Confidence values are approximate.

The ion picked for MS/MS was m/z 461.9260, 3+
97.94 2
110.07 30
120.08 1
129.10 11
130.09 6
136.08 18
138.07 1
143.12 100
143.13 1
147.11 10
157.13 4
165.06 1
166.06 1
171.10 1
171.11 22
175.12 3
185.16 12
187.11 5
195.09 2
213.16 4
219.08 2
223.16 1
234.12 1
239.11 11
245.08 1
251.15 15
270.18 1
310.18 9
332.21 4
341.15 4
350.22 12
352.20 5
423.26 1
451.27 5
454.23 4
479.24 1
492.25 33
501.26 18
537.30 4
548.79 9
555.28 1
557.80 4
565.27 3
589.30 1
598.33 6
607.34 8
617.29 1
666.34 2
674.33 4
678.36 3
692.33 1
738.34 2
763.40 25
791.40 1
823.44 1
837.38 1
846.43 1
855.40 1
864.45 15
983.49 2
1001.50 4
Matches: {"GLVLHTPENLYK": 0.99}
Calculated mass: 1382.7558 Da
Precursor error: +0.3 ppm
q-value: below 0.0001
Observed mass: 1382.756 Da
Order taken from the database: G1-L2
Peak annotations:
- imm H, 110.07
- y1-H2O, 129.10
- y1-NH3, 130.09
- imm Y, 136.08
- a2, 143.12
- y1, 147.11
- b2, 171.11
- internal LV-CO, 185.16
- internal LV, 213.16
- internal LH-CO, 223.16
- internal HT, 239.11
- internal LH, 251.15
- b3, 270.18
- y2, 310.18
- internal PEN, 341.15
- internal VLH, 350.22
- internal LHT, 352.20
- y3, 423.26
- internal VLHT, 451.27
- internal PENL, 454.23
- y8-H2O^2, 492.25
- y8^2, 501.26
- y4, 537.30
- y9-H2O^2, 548.79
- y9^2, 557.80
- y10-H2O^2, 598.33
- y10^2, 607.34
- internal PENLY, 617.29
- y5, 666.34
- y6, 763.40
- y7-H2O, 846.43
- y7, 864.45
- y8-H2O, 983.49
- y8, 1001.50

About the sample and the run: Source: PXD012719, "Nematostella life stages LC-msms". The sample is from Nematostella vectensis. Protein cleavage by trypsin. Data were collected with HCD fragmentation on Q Exactive.